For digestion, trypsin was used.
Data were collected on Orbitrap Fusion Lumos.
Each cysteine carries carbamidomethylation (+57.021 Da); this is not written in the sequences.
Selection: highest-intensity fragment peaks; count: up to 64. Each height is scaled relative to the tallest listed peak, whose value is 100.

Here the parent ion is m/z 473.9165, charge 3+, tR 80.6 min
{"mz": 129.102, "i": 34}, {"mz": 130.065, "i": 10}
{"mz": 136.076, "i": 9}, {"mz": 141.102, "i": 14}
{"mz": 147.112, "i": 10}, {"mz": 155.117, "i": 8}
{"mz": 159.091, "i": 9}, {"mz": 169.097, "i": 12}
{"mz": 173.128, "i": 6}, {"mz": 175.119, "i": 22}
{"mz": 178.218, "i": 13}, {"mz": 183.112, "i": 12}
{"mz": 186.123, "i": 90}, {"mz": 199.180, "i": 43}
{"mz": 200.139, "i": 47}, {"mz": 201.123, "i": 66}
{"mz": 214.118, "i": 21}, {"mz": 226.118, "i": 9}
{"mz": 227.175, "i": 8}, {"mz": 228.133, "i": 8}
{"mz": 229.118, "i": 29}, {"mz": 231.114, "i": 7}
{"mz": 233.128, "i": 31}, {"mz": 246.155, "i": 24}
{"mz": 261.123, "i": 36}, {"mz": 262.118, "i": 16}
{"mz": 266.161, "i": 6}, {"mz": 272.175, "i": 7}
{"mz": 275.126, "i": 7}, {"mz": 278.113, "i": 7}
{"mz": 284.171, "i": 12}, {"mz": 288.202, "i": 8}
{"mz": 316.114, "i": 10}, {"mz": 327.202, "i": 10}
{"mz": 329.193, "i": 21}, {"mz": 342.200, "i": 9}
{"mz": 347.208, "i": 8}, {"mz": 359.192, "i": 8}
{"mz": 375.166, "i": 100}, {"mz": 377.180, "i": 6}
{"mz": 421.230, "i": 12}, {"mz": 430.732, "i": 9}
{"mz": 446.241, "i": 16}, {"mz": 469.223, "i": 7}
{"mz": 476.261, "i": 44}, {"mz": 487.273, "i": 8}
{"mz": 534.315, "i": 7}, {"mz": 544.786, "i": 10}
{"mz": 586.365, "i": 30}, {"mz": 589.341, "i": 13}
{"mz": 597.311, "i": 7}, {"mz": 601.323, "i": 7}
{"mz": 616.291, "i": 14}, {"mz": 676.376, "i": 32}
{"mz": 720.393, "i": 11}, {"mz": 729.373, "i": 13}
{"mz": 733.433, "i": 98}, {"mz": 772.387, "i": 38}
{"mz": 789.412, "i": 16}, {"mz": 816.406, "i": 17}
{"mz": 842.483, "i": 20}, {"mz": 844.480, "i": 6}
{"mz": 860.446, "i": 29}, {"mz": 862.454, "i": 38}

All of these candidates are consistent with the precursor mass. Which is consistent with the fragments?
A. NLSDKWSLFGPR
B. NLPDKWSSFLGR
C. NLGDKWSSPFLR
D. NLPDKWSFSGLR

Pick A, NLSDKWSLFGPR. b and y ions that find a matching peak: 8 for A, 2 for B, 3 for C and 3 for D.

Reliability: 99%
Peak identities:
Imm-W	159.091
y1	175.119
a2	200.139
b2	228.133
y2	272.175
y3	329.193
y4	476.261
y9-NH3(2+)	544.786
y5	589.341
y6	676.376
y7	862.454